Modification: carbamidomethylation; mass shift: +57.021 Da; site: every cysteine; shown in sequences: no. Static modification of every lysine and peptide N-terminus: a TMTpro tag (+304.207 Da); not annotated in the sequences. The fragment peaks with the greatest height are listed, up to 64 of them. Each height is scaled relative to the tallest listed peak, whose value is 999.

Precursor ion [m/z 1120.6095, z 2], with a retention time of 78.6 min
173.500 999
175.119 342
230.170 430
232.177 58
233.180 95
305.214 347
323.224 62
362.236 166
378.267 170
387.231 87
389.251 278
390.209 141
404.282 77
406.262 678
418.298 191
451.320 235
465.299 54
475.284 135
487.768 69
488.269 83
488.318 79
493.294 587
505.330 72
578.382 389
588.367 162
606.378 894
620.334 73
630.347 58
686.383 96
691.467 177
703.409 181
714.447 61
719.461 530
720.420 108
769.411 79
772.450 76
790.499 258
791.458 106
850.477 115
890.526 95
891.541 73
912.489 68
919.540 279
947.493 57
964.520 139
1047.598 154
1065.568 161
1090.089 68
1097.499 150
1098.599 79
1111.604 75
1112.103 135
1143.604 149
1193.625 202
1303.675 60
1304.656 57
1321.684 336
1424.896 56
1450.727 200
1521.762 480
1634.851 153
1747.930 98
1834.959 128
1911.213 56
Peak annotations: [(175.119, "y1"), (305.214, "intact tag"), (378.267, "a1"), (389.251, "y3"), (406.262, "b1"), (465.299, "a2"), (475.284, "b2-18"), (488.318, "y4"), (493.294, "b2"), (578.382, "a3"), (588.367, "b3-18"), (606.378, "b3"), (686.383, "y6-17"), (691.467, "a4"), (703.409, "y6"), (719.461, "b4"), (790.499, "b5"), (850.477, "y7"), (891.541, "a6"), (919.540, "b6"), (947.493, "y8-17"), (964.520, "y8"), (1047.598, "b7"), (1065.568, "y9"), (1111.604, "precursor-18^2"), (1112.103, "precursor-17^2"), (1193.625, "y10"), (1303.675, "y11-18"), (1304.656, "y11-17"), (1321.684, "y11"), (1450.727, "y12"), (1521.762, "y13"), (1634.851, "y14"), (1747.930, "y15"), (1834.959, "y16")]
Rank 1: TSLIAEQQTNFNTVLTR, probability 99%
Calculated monoisotopic mass: 2239.2133 Da
Share of listed intensity explained: 67%
Bonds covered: 14 of 16
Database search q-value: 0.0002
Protein match: RB1-inducible coiled-coil protein 1 (Rb1cc1, D3ZHK4)
Stretches of unproven order: N12-T13, L15-T16

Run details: The sample was prepared from Rattus norvegicus. Digestion of the proteins employed trypsin. Peptides were fragmented with HCD and the spectra were recorded on Orbitrap Fusion.